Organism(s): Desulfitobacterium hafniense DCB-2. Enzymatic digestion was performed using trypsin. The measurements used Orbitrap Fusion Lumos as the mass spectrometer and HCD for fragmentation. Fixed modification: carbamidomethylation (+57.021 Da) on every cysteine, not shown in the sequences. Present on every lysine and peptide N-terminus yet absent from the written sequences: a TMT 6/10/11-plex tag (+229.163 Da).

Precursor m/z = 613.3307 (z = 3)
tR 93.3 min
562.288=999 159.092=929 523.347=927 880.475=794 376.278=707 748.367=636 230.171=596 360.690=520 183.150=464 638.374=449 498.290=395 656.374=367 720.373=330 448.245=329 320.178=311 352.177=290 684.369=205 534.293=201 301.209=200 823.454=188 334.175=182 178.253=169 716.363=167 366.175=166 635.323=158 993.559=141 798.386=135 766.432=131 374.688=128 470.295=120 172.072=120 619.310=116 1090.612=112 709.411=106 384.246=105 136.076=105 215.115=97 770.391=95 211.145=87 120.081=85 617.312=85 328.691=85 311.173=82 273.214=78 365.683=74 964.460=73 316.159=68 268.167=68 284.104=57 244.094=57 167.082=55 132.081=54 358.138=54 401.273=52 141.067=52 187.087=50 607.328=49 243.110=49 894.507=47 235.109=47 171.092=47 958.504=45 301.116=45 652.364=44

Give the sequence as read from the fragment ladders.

At charge 3+, a precursor m/z of 613.3307 gives a neutral mass of 1836.970 Da.

From the C-terminus, the y series, with water plus one proton (19.018) as its origin:
y1 376.278: +357.260 = K(+229.16)
y2 523.347: +147.069 = F
y3 638.374: +115.027 = D
y4 709.411: +71.037 = A
y5 766.432: +57.021 = G
y6 823.454: +57.022 = G
y7 880.475: +57.021 = G
y8 993.559: +113.084 = L/I
y9 1090.612: +97.053 = P
Remaining mass between the last y ion and MH+: 747.37 = an unassigned stretch

b series, N-terminal residue first, counted from a proton (1.007):
b1 301.209: +300.202 = A with the terminal +229.16
b2 448.245: +147.036 = M(+15.99)
b3 562.288: +114.043 = N
b4 748.367: +186.079 = W
b6 958.504: +210.137 = possibly L/I + P

With a calculated mass of 1836.960 Da, AM(+15.99)NWPIGGGADFK is the matched peptide. Caveat: nothing in these steps tells L from I.

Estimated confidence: 99%
Annotated peaks: y1+ 376.278, y2+ 523.347, y3+ 638.374, y4+ 709.411, y5+ 766.432, y6+ 823.454, y7+ 880.475, y8+ 993.559, y9+ 1090.612, b1+ 301.209, b2+ 448.245, b3+ 562.288, b4+ 748.367, b6+ 958.504, b2-CH4SO+ 384.246, b3-CH4SO+ 498.290, b4-CH4SO+ 684.369, b6-CH4SO+ 894.507, a1+ 273.214, a3+ 534.293, a4+ 720.373, prec-H2O+++ 607.328, int GGG 172.072, int PI-CO 183.150, int PI 211.145, int GGGA 243.110, int GAD 244.094, int PIG 268.167, int GGAD 301.116, immonium F 120.081, immonium W 159.092, tag ion 230.171